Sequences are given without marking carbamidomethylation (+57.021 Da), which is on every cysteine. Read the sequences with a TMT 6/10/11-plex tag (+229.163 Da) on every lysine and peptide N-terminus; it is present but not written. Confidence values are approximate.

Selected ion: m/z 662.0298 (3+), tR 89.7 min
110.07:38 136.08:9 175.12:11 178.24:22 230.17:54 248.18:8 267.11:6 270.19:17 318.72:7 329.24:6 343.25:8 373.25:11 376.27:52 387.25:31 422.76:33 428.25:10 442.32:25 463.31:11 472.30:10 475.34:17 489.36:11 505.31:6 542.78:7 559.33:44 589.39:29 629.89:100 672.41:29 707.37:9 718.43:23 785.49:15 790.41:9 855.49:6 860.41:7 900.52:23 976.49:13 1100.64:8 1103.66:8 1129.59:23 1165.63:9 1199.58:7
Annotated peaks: 376.27 y1 | 475.34 y2 | 589.39 y3 | 718.43 y4 | 855.49 y5 | 428.25 y5++ | 542.78 y7++ | 1199.58 y8 | 343.25 b1 | 559.33 b3 | 672.41 b4 | 785.49 b5 | 900.52 b6 | 1129.59 b8 | 267.11 internal HE | 110.07 immonium H | 230.17 cleaved tag
Shortlist: {"LTDIIN(deam)NDHENVK": 0.99}
PTMs: deamidation on N6 | Molecular formula: C80[13C]8H144N20[15N]2O29 | Monoisotopic mass: 1983.0679 Da | Precursor mass error: -0.1 ppm | Explained intensity: 51% | Protein match: Glycerol-3-phosphate dehydrogenase [NAD(+)] (GPD1L, A0ABI7WYZ4) | Taxon: Felis catus | Observed mass: 1983.068 Da | Order not fixed by the main ion series: T2-D3, N7-D8

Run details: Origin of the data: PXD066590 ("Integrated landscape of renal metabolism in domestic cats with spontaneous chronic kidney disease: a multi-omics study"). Derived from Felis catus. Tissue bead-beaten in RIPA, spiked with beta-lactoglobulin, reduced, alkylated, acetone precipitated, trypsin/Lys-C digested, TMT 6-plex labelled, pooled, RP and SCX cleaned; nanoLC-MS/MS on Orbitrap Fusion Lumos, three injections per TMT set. Sample details: material: kidney cortex. Digest: trypsin. Acquisition was done on Orbitrap Fusion Lumos.